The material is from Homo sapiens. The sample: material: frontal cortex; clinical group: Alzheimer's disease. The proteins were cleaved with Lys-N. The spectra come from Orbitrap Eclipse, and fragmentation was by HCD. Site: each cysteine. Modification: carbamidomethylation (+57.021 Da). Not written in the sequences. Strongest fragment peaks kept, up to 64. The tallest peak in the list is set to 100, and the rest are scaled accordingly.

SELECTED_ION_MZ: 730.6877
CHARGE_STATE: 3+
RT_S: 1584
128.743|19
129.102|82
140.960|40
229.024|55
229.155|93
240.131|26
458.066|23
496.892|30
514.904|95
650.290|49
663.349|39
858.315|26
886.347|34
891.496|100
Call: KEEDCHSPTSKPPKPDQPL (60%)
Precursor neutral mass: 2189.041 Da
Assigned peaks: 229.155: y2, 240.131: b2-H2O, 650.290: b11 2+, 663.349: int PPKPDQ, 886.347: b7, 891.496: y8